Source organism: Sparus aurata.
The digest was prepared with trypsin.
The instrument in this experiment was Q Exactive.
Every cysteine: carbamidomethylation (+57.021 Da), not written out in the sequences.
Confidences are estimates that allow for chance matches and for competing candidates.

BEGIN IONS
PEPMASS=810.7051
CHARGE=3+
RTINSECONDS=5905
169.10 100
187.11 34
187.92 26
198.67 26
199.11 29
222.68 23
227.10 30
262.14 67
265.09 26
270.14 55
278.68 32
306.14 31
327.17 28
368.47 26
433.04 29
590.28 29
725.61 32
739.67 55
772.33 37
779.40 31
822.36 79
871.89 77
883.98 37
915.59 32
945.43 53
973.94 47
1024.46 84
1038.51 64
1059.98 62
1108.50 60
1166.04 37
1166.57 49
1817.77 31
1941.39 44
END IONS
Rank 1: VDPATGFVTGGNRFNCGTWMDK (confidence 90%)
Calculated mass: 2429.0892 Da | Precursor mass error: +1.7 ppm | Matched intensity: 45% | Bond coverage: 8 of 21 | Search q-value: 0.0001 | Organism: Sparus aurata | Order not shown by the fragments: V1-D2, T9-M20, D21-K22
Identified fragments: y2 at 262.14, y14^2 at 822.36, y15^2 at 871.89, y16^2 at 945.43, y17^2 at 973.94, y18^2 at 1024.46, y19^2 at 1059.98, y20^2 at 1108.50, a2 at 187.11, internal PAT at 270.14, internal TGF at 306.14, internal PATG at 327.17